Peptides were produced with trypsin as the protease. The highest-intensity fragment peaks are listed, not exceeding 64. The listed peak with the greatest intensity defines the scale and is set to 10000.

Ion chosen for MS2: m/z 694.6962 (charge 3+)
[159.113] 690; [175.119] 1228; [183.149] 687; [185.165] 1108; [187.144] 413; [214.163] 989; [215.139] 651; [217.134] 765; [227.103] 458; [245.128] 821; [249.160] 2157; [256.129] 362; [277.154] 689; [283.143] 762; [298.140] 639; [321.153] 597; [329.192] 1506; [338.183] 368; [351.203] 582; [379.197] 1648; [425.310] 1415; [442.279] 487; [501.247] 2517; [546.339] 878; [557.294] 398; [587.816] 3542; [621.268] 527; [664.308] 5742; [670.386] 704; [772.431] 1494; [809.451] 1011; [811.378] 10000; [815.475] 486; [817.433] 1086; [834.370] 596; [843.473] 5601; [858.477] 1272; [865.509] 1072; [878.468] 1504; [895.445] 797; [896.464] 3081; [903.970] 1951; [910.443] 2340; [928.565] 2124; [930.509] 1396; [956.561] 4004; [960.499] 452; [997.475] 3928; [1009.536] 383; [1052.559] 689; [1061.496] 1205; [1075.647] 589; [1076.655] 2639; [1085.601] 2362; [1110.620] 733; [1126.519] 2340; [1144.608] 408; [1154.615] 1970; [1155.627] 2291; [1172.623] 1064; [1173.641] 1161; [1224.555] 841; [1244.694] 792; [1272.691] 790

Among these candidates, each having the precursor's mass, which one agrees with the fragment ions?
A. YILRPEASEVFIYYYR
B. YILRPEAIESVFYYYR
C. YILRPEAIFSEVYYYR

Pick B, YILRPEAIESVFYYYR.

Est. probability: 99%
Annotated peaks:
  175.119 y1
  227.103 internal-PE
  249.160 a2
  277.154 b2
  298.140 internal-PEA
  321.153 y2-NH3
  338.183 y2
  501.247 y3
  546.339 b4
  664.308 y4
  772.431 b6
  811.378 y5
  815.475 a7
  843.473 b7
  910.443 y6
  928.565 a8
  956.561 b8
  997.475 y7
  1085.601 b9
  1126.519 y8
  1154.615 b10-H2O
  1155.627 b10-H2O isotope
  1172.623 b10